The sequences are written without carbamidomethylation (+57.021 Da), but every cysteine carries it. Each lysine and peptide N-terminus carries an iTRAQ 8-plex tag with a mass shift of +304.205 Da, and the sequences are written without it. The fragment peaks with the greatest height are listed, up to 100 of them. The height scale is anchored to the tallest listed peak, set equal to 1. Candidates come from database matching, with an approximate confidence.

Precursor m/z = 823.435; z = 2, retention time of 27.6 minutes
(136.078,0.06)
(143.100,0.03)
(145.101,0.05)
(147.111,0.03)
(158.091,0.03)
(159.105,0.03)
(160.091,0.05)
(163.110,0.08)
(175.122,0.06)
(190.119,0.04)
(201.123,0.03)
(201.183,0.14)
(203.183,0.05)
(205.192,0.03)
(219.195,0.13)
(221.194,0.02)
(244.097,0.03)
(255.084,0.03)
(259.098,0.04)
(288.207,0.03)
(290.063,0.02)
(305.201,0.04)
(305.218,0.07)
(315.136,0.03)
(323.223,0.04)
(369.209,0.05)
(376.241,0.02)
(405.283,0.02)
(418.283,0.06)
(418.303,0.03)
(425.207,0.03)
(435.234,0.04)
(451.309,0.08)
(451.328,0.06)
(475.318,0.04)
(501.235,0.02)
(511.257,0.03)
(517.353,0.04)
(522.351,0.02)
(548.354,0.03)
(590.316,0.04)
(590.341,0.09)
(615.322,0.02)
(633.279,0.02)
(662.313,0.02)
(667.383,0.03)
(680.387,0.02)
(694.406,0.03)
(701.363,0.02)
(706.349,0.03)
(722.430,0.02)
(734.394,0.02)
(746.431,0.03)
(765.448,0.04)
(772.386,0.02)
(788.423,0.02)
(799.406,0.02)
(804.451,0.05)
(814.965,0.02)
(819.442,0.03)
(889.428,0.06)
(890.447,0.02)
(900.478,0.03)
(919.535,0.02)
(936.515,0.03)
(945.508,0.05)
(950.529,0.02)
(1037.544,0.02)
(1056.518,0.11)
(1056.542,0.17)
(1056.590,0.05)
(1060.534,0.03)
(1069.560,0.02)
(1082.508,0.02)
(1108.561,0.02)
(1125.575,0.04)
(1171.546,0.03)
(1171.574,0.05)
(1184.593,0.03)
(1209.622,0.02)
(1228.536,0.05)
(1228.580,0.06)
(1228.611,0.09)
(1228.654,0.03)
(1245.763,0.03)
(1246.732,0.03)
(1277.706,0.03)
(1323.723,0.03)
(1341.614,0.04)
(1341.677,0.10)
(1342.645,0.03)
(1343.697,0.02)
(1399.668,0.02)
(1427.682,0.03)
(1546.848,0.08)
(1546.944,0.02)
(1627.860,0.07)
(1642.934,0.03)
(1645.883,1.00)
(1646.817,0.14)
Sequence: LGN(deam)GVQAYISYR (moderate, 80%)
Precursor neutral mass: 1644.855 Da
Labelled peaks:
1645.883 parent
1056.542 y9
590.341 b3
1228.611 y11
175.122 y1
136.078 immonium Y
1171.574 y10
475.318 b2
418.303 b1
158.091 y1-17
425.207 y3
746.431 b5
772.386 y6
701.363 y5

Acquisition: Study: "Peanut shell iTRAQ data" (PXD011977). The sample was prepared from Arachis hypogaea. Sample conditions: run type: fraction series; material: shell; extract: high-pH reversed-phase peptide fraction; itraq channels: mixed treatment conditions. Cleavage enzyme: trypsin. Source instrument: TripleTOF 5600.